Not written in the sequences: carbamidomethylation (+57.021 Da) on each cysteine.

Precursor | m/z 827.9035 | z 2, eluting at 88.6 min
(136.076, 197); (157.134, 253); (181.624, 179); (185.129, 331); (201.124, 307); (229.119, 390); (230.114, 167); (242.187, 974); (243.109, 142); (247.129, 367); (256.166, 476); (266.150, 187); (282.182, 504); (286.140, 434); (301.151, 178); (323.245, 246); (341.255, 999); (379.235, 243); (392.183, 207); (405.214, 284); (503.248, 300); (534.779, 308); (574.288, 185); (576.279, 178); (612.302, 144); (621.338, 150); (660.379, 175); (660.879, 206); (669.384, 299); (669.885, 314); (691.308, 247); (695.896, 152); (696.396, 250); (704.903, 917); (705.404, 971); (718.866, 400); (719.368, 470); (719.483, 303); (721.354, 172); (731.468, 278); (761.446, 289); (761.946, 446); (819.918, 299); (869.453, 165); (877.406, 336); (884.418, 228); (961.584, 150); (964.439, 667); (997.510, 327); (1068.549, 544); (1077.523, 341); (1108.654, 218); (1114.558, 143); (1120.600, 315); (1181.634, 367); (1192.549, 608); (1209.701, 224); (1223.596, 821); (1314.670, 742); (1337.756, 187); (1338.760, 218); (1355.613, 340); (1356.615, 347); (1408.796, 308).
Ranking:
- VSLYDLSSVDNWEK (confidence 99%)
Modified residues: none | Molecular formula: C74H111N17O26 | Protein's organism: Cricetulus griseus | Measured neutral mass: 1653.792 Da | Residues whose order the peaks leave open: V1-L3, S8-V9, N11-K14
Ions assigned:
Y immonium: 136.076
b3-H2O: 282.182
y4: 576.279
y5: 691.308
y7: 877.406
y8: 964.439
y9: 1077.523
y10: 1192.549
y11: 1355.613
y11 isotope: 1356.615

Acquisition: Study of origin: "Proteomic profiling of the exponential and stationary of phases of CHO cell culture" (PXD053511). The biological material was derived from Cricetulus griseus. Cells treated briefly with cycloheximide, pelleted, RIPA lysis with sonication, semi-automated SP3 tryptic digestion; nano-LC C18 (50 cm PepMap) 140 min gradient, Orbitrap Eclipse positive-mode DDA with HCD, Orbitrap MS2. Sample details: strain: CHO-K1GS (non-antibody producing); material: cell pellet; medium: CD FortiCHO with 4 mM L-glutamine; treatment: cycloheximide before harvest; dose: 100 µg/ml for 5 min; time: 96 h (exponential phase). The digestion used trypsin. Peptides were fragmented with HCD and the spectra were recorded on Orbitrap Eclipse.